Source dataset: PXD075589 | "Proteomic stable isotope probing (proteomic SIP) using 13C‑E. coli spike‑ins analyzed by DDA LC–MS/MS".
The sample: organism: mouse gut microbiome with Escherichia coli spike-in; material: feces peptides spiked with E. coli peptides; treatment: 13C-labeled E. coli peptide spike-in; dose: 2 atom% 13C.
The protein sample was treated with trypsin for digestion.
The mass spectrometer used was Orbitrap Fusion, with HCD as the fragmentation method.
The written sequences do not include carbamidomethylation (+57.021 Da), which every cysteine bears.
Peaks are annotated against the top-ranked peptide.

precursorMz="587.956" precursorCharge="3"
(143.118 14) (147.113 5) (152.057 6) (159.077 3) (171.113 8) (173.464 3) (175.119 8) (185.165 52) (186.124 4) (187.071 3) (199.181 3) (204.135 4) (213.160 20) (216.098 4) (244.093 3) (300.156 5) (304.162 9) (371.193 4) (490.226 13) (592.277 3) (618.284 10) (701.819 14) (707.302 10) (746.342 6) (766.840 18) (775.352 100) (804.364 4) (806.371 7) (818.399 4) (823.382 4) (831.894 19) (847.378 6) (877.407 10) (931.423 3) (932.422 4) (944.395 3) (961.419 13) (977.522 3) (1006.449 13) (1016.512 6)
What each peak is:
175.119  y1
304.162  y2
490.226  y4
618.284  y5
746.342  y6
931.423  y8
701.819  y12 2+
775.352  y13 2+
831.894  y14 2+
213.160  b2
1016.512  b9
766.840  y13-NH3 2+
823.382  y14-NH3 2+
185.165  a2
159.077  internal-EG-CO
187.071  internal-EG
932.422  y8 isotope
Sequences that fit:
1) VLFGREEGQQQGEER [99%]
Theoretical neutral mass: 1760.8442 Da; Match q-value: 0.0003; Observed mass: 1760.846 Da; Order not fixed by the main ion series: G4-E7, G8-Q9, G12-E13